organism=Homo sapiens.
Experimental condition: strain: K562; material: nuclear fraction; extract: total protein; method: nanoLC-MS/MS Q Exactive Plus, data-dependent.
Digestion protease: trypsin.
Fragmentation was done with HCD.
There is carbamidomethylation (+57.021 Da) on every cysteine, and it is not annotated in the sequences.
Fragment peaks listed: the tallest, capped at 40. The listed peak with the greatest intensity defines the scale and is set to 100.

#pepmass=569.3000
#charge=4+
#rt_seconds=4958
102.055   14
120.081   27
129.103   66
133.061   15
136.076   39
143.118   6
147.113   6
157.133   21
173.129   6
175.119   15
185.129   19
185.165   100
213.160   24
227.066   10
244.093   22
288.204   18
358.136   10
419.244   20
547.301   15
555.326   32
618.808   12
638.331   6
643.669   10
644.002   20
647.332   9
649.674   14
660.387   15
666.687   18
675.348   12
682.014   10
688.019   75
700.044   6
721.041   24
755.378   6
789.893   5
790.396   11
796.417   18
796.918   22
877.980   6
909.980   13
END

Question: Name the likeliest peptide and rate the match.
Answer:
#1 LVDQNLNKIGKDEM[Oxidation]LQMIR - good, 90%

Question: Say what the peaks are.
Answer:
ion	m/z
immonium E	102.06
y1	175.12
a2	185.17
b2	213.16
int DQ	244.09
y2	288.20
int DQN	358.14
y3	419.24
y4	547.30
y10^2	618.81
y16^3	649.67
y5	660.39
y11^2	675.35
y17^3	688.02
y18^3	721.04
y6-17	790.40
y13^2	796.42
y13^2 isotope	796.92
y15-64^2	877.98
y15^2	909.98